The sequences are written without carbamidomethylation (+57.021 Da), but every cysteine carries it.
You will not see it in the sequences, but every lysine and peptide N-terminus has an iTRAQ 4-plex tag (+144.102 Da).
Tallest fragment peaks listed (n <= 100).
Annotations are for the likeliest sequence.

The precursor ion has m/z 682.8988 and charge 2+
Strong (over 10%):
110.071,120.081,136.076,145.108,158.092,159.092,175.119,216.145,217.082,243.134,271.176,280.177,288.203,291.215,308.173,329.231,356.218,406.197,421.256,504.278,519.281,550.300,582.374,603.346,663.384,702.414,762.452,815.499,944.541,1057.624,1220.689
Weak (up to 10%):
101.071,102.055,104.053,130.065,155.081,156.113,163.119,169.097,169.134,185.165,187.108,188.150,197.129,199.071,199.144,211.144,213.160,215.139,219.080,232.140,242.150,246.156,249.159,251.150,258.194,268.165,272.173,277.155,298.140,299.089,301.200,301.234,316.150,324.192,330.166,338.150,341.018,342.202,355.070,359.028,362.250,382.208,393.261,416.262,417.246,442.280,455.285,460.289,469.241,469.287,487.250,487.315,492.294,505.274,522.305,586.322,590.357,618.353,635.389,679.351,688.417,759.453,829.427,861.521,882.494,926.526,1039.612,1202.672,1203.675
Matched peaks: 102.055 (imm E), 136.076 (imm Y), 145.108 (cleaved tag), 158.092 (y1-NH3+), 169.097 (VS-H2O internal), 175.119 (y1+), 185.165 (LV-CO internal), 187.108 (VS internal), 199.071 (SE-H2O internal), 199.144 (VV internal), 213.160 (LV internal), 215.139 (IE-CO internal), 217.082 (SE internal), 243.134 (IE internal), 271.176 (y2-NH3+), 280.177 (a1+), 288.203 (y2+), 298.140 (VSE-H2O internal), 308.173 (b1+), 316.150 (VSE internal), 324.192 (ELV-H2O internal), 330.166 (SEL internal), 342.202 (ELV internal), 356.218 (IEL internal), 393.261 (a2+), 417.246 (y3+), 421.256 (b2+), 455.285 (IELV internal), 487.250 (y4-NH3+), 504.278 (y4+), 522.305 (a3+), 550.300 (b3+), 586.322 (y5-NH3+), 603.346 (y5+), 635.389 (a4+), 663.384 (b4+), 702.414 (y6+), 762.452 (b5+), 815.499 (y7+), 861.521 (b6+), 926.526 (y8-H2O+), 944.541 (y8+), 1039.612 (y9-H2O+), 1057.624 (y9+)
Candidate peptides:
#1 YIELVVSELR [very high]
Molecular formula: C60[13C]3H105N14[15N]O18
Intensity explained: 67%
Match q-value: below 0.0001
Protein: EF-hand calcium-binding domain-containing protein 5 (Efcab5, A0JP43)
Position in protein: 842-851
Taxon: Mus musculus

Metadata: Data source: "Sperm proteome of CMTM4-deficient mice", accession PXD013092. Organism of origin: Mus musculus. Conditions of this sample: material: sperm; itraq mix: Cmtm4 knockout and wild type. Enzyme used for proteolysis: trypsin. The instrument was Q Exactive.